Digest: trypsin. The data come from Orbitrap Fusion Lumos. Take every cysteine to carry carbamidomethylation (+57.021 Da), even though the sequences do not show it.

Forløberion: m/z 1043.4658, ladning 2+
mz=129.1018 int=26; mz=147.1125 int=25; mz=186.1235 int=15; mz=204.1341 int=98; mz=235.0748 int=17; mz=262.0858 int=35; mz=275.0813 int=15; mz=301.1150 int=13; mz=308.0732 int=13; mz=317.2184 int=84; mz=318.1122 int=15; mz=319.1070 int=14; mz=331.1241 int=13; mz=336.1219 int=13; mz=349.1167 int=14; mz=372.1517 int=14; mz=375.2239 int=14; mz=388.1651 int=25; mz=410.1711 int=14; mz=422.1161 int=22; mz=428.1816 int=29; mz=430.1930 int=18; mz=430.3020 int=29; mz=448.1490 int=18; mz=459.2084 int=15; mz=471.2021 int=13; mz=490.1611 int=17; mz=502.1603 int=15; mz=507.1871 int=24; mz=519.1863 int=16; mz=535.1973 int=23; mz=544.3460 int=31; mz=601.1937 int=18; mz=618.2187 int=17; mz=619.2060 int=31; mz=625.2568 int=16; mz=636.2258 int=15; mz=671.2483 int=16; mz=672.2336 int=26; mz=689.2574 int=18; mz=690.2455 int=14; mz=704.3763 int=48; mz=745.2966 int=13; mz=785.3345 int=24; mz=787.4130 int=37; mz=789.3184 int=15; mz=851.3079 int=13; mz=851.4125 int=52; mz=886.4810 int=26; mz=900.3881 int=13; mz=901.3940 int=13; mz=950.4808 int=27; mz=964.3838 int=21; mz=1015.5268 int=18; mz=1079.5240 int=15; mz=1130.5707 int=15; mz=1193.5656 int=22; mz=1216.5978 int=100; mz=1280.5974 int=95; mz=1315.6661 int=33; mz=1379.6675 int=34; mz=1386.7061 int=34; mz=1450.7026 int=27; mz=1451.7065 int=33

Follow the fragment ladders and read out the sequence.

A precursor at m/z 1043.4658 with charge 2+ means a neutral mass of 2084.917 Da.

y ladder as read from the C-terminus, with water plus a proton (19.018) as the base:
y1 147.1125: +128.0947 = K
y2 204.1341: +57.0216 = G
y3 317.2184: +113.0843 = L/I
y4 430.3020: +113.0836 = L/I
y5 544.3460: +114.0440 = N
y6 704.3763: +160.0303 = C(+57.02)
y7 851.4125: +147.0362 = M(+15.99)
y8 950.4808: +99.0683 = V
y9 1079.5240: +129.0432 = E
y10 1193.5656: +114.0416 = N
y11 1280.5974: +87.0318 = S
y12 1379.6675: +99.0701 = V
y13 1450.7026: +71.0351 = A
The gap from the last y ion to the whole peptide (MH+) is 635.22, which corresponds to an open gap

The b series goes from the N-terminus, and its starting value is a proton (1.007):
b ion 336.1219: +335.1146 = an open gap
b ion 507.1871: +171.0652 = perhaps G + N (order unknown)
b ion 636.2258: +129.0387 = E

From these steps alone: {335.1146}{171.0652}EAVSNEVM(+15.99)CNLLGK. I and L are not distinguished.

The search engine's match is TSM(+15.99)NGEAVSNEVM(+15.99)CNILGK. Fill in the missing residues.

335.1146 = TSM(+15.99) (calculated 335.115)
171.0652 = NG (calculated 171.064)
The whole peptide comes to 2084.918 Da, against 2084.917 measured.

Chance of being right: 99%
Assigned peaks:
- 129.10: y(1)-H2O
- 147.11: y(1)
- 186.12: y(2)-H2O
- 204.13: y(2)
- 235.07: internal-SM(+15.99)
- 262.09: internal-M(+15.99)N
- 275.08: internal-CN
- 301.12: internal-NGE
- 308.07: internal-M(+15.99)C
- 317.22: y(3)
- 318.11: b(3)-H2O
- 319.11: internal-M(+15.99)NG
- 331.12: internal-SNE
- 336.12: b(3)
- 349.12: internal-SM(+15.99)N
- 372.15: internal-NGEA
- 388.17: internal-CNI
- 422.12: internal-M(+15.99)CN
- 430.19: internal-VSNE
- 430.30: y(4)
- 448.15: internal-M(+15.99)NGE
- 490.16: b(5)-NH3
- 507.19: b(5)
- 535.20: internal-M(+15.99)CNI
- 544.35: y(5)
- 618.22: b(6)-H2O
- 619.21: b(6)-NH3
- 636.23: b(6)
- 689.26: b(7)-H2O
- 690.25: b(7)-NH3
- 704.38: y(6)
- 787.41: y(7)-CH4SO
- 851.41: y(7)
- 886.48: y(8)-CH4SO
- 950.48: y(8)
- 1015.53: y(9)-CH4SO
- 1079.52: y(9)
- 1193.57: y(10)
- 1216.60: y(11)-CH4SO
- 1280.60: y(11)
- 1315.67: y(12)-CH4SO
- 1379.67: y(12)
- 1386.71: y(13)-CH4SO
- 1450.70: y(13)
- 1451.71: y(13) iso1